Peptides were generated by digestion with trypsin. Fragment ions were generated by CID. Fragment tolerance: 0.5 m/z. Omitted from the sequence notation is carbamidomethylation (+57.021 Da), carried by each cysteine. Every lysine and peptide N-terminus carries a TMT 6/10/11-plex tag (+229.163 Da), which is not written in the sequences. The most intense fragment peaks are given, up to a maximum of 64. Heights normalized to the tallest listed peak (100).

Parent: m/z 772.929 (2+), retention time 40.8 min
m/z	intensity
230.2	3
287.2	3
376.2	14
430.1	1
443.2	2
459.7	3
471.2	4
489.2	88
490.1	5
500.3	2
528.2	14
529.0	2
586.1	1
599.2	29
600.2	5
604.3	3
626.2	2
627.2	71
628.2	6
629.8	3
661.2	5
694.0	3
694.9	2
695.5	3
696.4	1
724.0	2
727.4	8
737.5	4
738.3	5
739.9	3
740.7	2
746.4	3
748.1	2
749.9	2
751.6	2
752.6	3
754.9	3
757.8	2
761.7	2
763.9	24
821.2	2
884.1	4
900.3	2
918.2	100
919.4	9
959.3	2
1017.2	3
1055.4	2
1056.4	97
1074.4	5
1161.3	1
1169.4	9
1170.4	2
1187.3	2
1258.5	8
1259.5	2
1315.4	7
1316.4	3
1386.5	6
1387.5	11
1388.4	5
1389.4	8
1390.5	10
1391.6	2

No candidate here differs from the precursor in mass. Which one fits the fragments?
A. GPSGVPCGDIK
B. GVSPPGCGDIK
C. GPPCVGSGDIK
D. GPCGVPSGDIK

Option: A; peptide: GPSGVPCGDIK. For the b and y ions, the match counts are 20 for A, 12 for B, 13 for C and 12 for D.

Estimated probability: 99%
Annotated peaks: 376.2 (y1); 459.7 (y6++); 471.2 (b3); 489.2 (y2); 490.1 (y2 isotope); 528.2 (b4); 529.0 (b4 isotope); 599.2 (a5); 604.3 (y3); 627.2 (b5); 628.2 (b5 isotope); 629.8 (y10++); 661.2 (y4); 763.9 (p-H2O++); 821.2 (y5); 918.2 (y6); 919.4 (y6 isotope); 1056.4 (b9); 1074.4 (y8); 1169.4 (b10); 1170.4 (b10 isotope); 1258.5 (y10); 1259.5 (y10 isotope)